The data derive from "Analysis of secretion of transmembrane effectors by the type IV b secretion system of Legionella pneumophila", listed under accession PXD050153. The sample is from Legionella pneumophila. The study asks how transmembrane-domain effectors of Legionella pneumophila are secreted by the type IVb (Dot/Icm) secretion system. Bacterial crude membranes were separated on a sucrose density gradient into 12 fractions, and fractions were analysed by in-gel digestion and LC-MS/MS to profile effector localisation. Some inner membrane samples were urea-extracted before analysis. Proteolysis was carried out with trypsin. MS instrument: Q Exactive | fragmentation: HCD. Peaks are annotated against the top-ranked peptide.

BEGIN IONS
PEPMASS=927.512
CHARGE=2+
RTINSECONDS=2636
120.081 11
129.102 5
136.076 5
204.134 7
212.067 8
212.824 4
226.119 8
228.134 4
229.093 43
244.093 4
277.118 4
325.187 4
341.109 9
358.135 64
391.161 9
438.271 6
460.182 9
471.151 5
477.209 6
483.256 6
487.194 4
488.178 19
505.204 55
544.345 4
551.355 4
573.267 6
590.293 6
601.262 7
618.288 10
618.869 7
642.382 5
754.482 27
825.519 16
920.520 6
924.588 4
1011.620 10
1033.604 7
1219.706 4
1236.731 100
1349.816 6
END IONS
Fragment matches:
ion	m/z
y2 +GK	204.134
y5 +NLI	544.345
y7 +PI	754.482
y8 +A	825.519
y9 +V	924.588
y10 +S	1011.620
y12 +PQ	1236.731
y12++	618.869
y13 +I	1349.816
b2 +NN	229.093
b3 +E	358.135
b4 +F	505.204
b5 +I	618.288
y1-H2O	129.102
y12-NH3	1219.706
b2-NH3	212.067
b3-NH3	341.109
b4-H2O	487.194
b4-NH3	488.178
b5-NH3	601.262
a4	477.209
a5	590.293
internal-PQ	226.119
internal-IN	228.134
internal-NE	244.093
internal-EF	277.118
internal-PIN	325.187
internal-NEF	391.161
internal-PINL	438.271
internal-PQSVA	483.256
internal-PINLI	551.355
immonium F	120.081
Plausible peptides:
#1 NNEFIPQSVAPINLIGK [0.99]
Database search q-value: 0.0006; Order taken from the database: P6-Q7, P11-I12, N13-I15, G16-K17